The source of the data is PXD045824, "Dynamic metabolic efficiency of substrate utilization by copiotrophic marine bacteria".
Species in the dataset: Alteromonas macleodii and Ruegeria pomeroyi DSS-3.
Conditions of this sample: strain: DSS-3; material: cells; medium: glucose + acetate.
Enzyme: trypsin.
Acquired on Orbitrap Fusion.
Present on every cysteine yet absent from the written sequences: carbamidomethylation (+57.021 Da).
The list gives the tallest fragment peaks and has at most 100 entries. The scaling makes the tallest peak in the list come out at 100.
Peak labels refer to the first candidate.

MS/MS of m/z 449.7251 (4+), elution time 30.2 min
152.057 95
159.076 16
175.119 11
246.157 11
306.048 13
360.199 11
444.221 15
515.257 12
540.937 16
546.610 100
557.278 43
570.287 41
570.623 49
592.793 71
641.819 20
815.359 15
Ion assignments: 175.119 (y1+ +R), 246.157 (y2+ +A), 360.199 (y3+ +N), 815.359 (y8+), 557.278 (y11++ +AAR), 592.793 (y12++ +A), 546.610 (y16+++), 570.287 (y17+++ +A), 159.076 (b2+ +SA), 444.221 (b4+ +ER), 515.257 (b5+ +A), 570.623 (y17+++ M+1)
Shortlist:
* SAERAPAAARPEGGDNAR (very high)
Error: -0.5 ppm; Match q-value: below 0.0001; From protein: Translation initiation factor IF-2 (infB, Q5LWL4); Organism: Ruegeria pomeroyi; Precursor neutral mass: 1794.871 Da